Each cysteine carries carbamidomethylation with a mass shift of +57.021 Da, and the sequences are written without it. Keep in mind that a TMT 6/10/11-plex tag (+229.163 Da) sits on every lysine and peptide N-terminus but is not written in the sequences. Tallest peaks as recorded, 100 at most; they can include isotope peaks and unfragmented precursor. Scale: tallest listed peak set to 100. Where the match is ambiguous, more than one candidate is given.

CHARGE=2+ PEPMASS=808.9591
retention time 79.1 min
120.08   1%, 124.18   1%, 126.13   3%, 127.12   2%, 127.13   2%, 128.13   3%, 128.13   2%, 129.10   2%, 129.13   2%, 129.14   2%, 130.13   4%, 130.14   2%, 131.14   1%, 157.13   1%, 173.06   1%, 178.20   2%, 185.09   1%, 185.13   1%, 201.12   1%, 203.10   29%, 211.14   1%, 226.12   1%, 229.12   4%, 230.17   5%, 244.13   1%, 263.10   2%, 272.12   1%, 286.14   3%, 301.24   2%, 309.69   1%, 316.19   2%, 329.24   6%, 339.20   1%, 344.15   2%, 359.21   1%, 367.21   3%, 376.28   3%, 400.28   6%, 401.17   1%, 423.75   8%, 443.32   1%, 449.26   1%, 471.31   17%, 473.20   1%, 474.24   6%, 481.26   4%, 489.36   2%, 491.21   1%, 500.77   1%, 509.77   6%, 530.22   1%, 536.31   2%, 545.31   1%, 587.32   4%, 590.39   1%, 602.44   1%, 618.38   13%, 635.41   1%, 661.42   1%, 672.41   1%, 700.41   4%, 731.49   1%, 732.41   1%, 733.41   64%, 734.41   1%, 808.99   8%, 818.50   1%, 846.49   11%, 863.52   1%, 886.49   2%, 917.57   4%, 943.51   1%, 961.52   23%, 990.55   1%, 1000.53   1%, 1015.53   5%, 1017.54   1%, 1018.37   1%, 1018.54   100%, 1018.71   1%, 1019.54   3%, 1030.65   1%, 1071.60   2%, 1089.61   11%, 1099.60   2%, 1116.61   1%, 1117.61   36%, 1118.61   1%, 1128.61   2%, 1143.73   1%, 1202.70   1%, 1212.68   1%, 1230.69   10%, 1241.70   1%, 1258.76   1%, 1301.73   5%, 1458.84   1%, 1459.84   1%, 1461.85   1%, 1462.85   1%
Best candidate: VAAFDLDGVLALPS
P(correct): 99%
Elemental formula: C72[13C]4H122N15[15N]O22; Calculated mass: 1615.9024 Da; Bond coverage: 12 of 13; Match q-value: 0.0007; Source protein: Bifunctional epoxide hydrolase 2 (Ephx2, P34914); Measured neutral mass: 1615.904 Da; Order not shown by the fragments: P13-S14
Ion assignments: imm F = 120.08; reporter = 126.13; reporter = 127.12; reporter = 127.13; reporter = 128.13; reporter = 128.13; reporter = 129.13; reporter = 129.14; reporter = 130.13; reporter = 130.14; reporter = 131.14; internal LA-28 = 157.13; internal DG = 173.06; y2-18 = 185.09; internal LA = 185.13; internal DL-28 = 201.12; y2 = 203.10; internal LP = 211.14; internal DL = 229.12; intact tag = 230.17; internal FD = 263.10; internal DGV = 272.12; internal LDG = 286.14; a1 = 301.24; y3 = 316.19; b1 = 329.24; internal DLD = 344.15; b2 = 400.28; internal DLDG = 401.17; a3 = 443.32; b3 = 471.31; internal FDLD = 491.21; a4 = 590.39; b4 = 618.38; b5 = 733.41; b5 13C = 734.41; a6 = 818.50; b6 = 846.49; b7-18 = 943.51; b7 = 961.52; a8 = 990.55; b8-18 = 1000.53; b8 = 1018.54; b8 13C = 1019.54; a9 = 1089.61; b9-18 = 1099.60; b9 = 1117.61; b9 13C = 1118.61; a10 = 1202.70; b10-18 = 1212.68; b10 = 1230.69; b11 = 1301.73

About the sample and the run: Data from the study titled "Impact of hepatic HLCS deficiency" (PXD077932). The specimen is from Mus musculus. Sample conditions: run type: fraction series; material: liver; genotype: Hlcs floxed; time: 24 h fasted; tmt mix: eGFP-injected control and iCre-injected Hlcs liver knockout; fraction: 8. enzyme=trypsin. The instrument in this experiment was Orbitrap Fusion Lumos; ions were fragmented by HCD.